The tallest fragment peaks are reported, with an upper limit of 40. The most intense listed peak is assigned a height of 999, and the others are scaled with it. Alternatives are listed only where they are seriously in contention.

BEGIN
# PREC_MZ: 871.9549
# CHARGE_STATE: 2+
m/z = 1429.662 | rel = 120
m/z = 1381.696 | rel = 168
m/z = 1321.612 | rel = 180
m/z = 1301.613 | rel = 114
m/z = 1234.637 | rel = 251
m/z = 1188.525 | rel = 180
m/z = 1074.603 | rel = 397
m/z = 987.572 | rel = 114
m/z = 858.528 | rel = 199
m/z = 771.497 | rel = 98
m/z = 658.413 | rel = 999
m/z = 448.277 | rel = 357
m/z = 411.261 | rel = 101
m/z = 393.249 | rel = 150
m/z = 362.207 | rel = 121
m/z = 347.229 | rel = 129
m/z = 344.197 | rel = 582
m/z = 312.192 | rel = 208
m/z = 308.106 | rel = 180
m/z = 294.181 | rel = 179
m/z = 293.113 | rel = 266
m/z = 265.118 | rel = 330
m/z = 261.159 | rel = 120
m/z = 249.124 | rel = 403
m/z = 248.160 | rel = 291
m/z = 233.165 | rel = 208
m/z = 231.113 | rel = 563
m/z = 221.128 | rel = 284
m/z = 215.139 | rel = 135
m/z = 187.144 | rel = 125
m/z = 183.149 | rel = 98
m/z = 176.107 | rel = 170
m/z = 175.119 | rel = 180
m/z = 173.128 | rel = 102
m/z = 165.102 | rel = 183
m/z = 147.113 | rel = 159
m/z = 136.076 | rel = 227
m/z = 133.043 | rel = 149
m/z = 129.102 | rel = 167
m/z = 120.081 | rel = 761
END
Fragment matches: y1 +K at 147.11 | y2 +T at 248.16 | y3 +V at 347.23 | y4 +T at 448.28 | y6 +PI at 658.41 | y7 +L at 771.50 | y8 +S at 858.53 | y9 +E at 987.57 | y10 +S at 1074.60 | y11 +C[+57.0215] at 1234.64 | y12 +F at 1381.70 | b2 +FT at 249.12 | b3 +I at 362.21 | y1-H2O at 129.10 | b2-H2O at 231.11 | b3-H2O at 344.20 | a2 at 221.13 | int. TI-CO at 187.14 | int. TI at 215.14 | int. IF-CO at 233.17 | int. IF at 261.16 | int. PIT-H2O at 294.18 | int. FC[+57.0215] at 308.11 | int. PIT at 312.19 | int. SLPI at 411.26 | imm. F at 120.08 | imm. C(cam) at 133.04
Top hit: FTIFC[+57.0215]SESLPITVTK
Probability: 0.99
Also possible: none close
Modified residues: carbamidomethylation on C5
Precursor error: -0.5 ppm
Share of listed intensity explained: 76%
Order not shown by the fragments: F1-T2, P10-I11

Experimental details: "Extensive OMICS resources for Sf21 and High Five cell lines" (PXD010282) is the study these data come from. Species in the dataset: Spodoptera frugiperda and Trichoplusia ni. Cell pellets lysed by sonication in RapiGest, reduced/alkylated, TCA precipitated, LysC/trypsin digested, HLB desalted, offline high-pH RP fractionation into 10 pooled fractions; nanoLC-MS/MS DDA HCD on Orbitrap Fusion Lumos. The proteins were cleaved with trypsin. Note that fragments of known charge are reported as if singly charged.